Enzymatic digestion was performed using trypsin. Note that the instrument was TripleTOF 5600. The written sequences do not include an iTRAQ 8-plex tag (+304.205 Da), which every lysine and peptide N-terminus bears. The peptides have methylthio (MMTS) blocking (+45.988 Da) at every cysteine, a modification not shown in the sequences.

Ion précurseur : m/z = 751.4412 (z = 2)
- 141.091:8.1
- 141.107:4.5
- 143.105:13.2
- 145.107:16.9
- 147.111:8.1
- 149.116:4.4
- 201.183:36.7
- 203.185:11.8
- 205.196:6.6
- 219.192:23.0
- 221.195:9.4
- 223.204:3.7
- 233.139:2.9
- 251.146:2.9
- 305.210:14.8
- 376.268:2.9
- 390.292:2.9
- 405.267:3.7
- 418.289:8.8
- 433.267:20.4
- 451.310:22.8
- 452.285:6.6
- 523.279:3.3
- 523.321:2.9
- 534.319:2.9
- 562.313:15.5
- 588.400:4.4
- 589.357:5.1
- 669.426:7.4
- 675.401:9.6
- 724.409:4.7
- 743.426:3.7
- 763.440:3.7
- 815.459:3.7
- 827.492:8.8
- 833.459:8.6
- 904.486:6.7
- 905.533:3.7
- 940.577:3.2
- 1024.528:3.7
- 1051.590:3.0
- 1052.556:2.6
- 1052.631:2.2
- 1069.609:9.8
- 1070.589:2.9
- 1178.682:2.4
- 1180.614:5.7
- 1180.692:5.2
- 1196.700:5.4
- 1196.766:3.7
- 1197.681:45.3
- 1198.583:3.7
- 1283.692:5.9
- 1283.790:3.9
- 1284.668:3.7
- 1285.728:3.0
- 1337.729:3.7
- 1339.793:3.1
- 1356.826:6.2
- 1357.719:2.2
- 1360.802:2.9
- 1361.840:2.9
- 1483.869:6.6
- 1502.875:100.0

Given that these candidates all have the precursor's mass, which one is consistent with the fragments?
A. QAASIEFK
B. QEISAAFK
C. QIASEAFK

B; QEISAAFK.

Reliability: 99%
Annotation:
| m/z | ion |
|---|---|
| 305.210 | intact tag |
| 433.267 | b1 |
| 451.310 | y1 |
| 534.319 | a2 |
| 562.313 | b2 |
| 669.426 | y3 |
| 675.401 | b3 |
| 815.459 | b5-H2O |
| 827.492 | y5 |
| 833.459 | b5 |
| 904.486 | b6 |
| 940.577 | y6 |
| 1051.590 | b7 |
| 1069.609 | y7 |